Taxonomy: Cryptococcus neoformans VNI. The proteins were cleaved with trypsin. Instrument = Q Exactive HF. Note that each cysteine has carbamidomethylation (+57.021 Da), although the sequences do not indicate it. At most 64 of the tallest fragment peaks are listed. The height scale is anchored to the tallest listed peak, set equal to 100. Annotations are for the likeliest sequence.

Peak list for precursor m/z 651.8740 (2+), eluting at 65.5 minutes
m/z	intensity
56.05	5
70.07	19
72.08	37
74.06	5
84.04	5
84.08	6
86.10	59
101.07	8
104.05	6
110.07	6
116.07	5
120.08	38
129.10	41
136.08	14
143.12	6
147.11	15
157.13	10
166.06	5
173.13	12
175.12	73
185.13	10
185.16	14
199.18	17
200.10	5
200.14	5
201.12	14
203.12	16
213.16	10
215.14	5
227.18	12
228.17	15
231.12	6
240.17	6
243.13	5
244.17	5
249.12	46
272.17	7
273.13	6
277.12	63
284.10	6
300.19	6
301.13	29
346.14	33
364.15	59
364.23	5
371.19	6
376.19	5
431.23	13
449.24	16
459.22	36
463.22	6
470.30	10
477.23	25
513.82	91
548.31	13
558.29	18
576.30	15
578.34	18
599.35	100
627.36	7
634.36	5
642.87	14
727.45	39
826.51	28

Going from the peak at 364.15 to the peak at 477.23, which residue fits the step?
They sit 113.08 apart, and that matches leucine or isoleucine (L/I) (residue mass 113.08).

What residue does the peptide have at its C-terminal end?
Residue: arginine (R).

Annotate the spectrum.
175.12 (y1 +R), 599.35 (y5), 727.45 (y6 +K), 364.23 (y6++), 826.51 (y7 +V), 470.30 (y8++ +I), 513.82 (y9++ +S), 578.34 (y10++ +E), 277.12 (b2 +FE), 364.15 (b3 +S), 477.23 (b4 +I), 576.30 (b5 +V), 346.14 (b3-H2O), 459.22 (b4-H2O), 558.29 (b5-H2O), 249.12 (a2), 449.24 (a4), 548.31 (a5), 642.87 (precursor-H2O++), 173.13 (int SI-CO), 185.16 (int IV-CO), 201.12 (int SI), 213.16 (int IV), 228.17 (int VK), 300.19 (int SIV), 70.07 (imm. P), 72.08 (imm. V), 84.04 (imm. E-H2O), 84.08 (imm. K-NH3), 86.10 (imm. L/I), 120.08 (imm. F)

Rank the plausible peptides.
FESIVKPLVDR (0.99)

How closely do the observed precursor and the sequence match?
Calculation gives m/z 651.8744, hence an error of -0.7 ppm.

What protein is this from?
Iron-sulfur cluster biogenesis chaperone, mitochondrial (CNAG_05199, J9VPF5), residues 338 to 348.

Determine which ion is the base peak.
The ion observed at m/z 599.35 is y5. It represents the last 5 residues (PLVDR), charge 1+.

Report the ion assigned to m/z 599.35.
Assignment for m/z 599.35: y5, i.e. the last 5 residues (PLVDR), charge 1+.